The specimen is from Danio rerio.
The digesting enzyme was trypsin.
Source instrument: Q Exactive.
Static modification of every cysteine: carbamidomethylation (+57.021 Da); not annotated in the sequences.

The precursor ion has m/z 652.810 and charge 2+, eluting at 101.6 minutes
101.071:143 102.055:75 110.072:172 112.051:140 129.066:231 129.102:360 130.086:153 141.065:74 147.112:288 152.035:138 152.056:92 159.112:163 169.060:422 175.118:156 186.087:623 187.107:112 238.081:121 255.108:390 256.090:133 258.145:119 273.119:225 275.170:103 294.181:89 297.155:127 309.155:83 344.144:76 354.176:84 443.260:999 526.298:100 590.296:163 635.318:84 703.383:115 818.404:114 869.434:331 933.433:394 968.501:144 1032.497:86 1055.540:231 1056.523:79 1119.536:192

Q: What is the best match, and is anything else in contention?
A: GQSVDDLM[Oxidation]PAQK 99%

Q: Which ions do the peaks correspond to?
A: 443.260 y4, 186.087 b2, 169.060 b2-NH3, 933.433 y8, 255.108 b3-H2O, 129.102 y1-H2O, 869.434 y8-CH4SO, 147.112 y1, 1055.540 y10-CH4SO, 273.119 b3, 1119.536 y10, 159.112 SV-CO internal, 590.296 y5, 130.086 y1-NH3, 968.501 y9-CH4SO, 101.071 imm(Q), 256.090 b3-NH3, 297.155 PAQ internal, 258.145 y2-NH3, 703.383 y6, 818.404 y7, 187.107 SV internal, 275.170 y2, 526.298 y5-CH4SO, 1032.497 y9, 354.176 b4-H2O, 344.144 DDL internal

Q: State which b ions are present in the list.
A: b2 and b3.